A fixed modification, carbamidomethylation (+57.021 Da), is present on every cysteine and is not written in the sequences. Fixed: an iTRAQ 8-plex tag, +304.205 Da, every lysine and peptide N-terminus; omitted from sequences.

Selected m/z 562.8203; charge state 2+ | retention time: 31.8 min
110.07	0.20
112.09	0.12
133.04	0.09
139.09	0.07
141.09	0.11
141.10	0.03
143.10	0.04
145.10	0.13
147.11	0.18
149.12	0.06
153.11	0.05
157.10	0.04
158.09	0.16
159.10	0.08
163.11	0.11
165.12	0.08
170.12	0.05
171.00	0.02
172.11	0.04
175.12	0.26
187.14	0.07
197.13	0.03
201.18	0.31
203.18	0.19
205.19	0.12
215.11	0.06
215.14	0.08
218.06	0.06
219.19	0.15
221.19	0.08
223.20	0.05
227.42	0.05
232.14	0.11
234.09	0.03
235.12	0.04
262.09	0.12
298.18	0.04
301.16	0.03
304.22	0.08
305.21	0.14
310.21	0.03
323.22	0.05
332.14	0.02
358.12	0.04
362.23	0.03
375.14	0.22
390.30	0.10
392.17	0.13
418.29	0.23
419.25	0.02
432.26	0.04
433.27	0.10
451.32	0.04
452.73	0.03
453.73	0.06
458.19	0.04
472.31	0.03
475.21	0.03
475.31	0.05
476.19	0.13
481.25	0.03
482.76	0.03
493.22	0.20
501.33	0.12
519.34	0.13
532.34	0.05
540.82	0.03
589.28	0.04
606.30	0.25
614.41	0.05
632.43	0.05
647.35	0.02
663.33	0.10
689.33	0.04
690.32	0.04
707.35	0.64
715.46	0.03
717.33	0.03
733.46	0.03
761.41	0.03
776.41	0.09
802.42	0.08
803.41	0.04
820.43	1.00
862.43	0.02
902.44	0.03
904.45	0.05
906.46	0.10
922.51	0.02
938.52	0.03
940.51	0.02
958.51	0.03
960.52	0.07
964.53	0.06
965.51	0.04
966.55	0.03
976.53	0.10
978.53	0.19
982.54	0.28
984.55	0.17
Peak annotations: 175.12 (y1 +R) | 232.14 (y2 +G) | 392.17 (y3 +C) | 493.22 (y4 +T) | 606.30 (y5 +L) | 707.35 (y6 +T) | 418.29 (b1 +I) | 519.34 (b2 +T) | 632.43 (b3 +L) | 158.09 (y1-17) | 215.11 (y2-17) | 375.14 (y3-17) | 475.21 (y4-18) | 476.19 (y4-17) | 589.28 (y5-17) | 689.33 (y6-18) | 690.32 (y6-17) | 501.33 (b2-18) | 614.41 (b3-18) | 715.46 (b4-18) | 390.30 (a1) | 112.09 (Imm-R-17) | 133.04 (Imm-C(cam)) | 305.21 (cleaved tag)
Rank 1: ITLTCGR
Confidence: near certain
Runners-up: none found
Modified residues: only the fixed ones
Chemical formula: C40[13C]7H85N14[15N]O14S
Theoretical neutral mass: 1123.6326 Da
Intensity explained: 35%
Backbone bonds with an ion: 6 of 6
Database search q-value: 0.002
Species: Capra hircus
Neutral mass: 1123.626 Da

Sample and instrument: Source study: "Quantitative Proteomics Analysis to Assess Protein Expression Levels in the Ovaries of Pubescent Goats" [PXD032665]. Sample origin: Capra hircus. Experimental condition: strain: Anhui white goat; material: ovary; itraq mix: prepubertal and pubertal ovaries. The protein sample was treated with trypsin for digestion. Data acquired on Q Exactive HF.